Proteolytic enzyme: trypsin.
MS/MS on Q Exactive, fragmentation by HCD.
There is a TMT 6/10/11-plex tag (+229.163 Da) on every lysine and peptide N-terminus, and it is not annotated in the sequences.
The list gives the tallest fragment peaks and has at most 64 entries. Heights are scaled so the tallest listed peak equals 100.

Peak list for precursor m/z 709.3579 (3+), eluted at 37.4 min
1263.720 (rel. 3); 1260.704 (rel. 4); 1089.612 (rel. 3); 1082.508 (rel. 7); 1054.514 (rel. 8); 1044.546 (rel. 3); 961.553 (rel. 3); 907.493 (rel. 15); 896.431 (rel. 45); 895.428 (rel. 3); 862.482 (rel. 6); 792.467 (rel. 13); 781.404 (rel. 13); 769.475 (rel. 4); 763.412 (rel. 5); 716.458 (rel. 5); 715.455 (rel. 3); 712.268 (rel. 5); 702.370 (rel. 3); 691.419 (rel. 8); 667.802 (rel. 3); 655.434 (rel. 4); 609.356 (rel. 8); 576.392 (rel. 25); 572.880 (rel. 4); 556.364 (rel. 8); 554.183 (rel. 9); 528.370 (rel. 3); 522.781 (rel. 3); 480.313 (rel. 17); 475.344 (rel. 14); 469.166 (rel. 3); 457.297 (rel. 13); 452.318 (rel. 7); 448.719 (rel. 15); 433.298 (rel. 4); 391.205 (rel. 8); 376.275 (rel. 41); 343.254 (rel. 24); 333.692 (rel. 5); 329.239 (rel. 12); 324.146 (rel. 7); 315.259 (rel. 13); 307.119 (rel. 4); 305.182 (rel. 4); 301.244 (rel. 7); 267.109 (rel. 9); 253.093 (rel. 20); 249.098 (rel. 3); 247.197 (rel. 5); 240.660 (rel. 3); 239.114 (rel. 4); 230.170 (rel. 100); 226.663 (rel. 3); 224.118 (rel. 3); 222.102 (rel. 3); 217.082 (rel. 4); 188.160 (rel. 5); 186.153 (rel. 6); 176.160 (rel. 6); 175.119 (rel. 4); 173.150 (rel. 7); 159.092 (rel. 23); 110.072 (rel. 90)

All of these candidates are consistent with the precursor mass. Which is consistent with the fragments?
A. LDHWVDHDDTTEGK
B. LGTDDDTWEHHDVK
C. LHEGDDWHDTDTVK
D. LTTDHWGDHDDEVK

Answer: C
How many b and y ions does each candidate match? 4 for A, 3 for B, 20 for C and 3 for D.

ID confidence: near certain, 99%
Matched peaks: whole tag = 230.170, immonium H = 110.072, b6 = 896.431, y1 = 376.275, y3 = 576.392, b1 = 343.254, immonium W = 159.092, internal HD = 253.093, b2 = 480.313, b6++ = 448.719, y6 = 907.493, y2 = 475.344, y5 = 792.467, b5 = 781.404, a1 = 315.259, internal HE = 267.109, b3 = 609.356, b5++ = 391.205, a7 = 1054.514, y4 = 691.419, b7 = 1082.508, a2 = 452.318, internal WH = 324.146, b4++ = 333.692, b3++ = 305.182, internal HE-CO = 239.114, internal DT = 217.082, y7++ = 522.781, b9++ = 667.802, b2++ = 240.660, internal HE-H2O = 249.098, internal HDTD = 469.166, y7 = 1044.546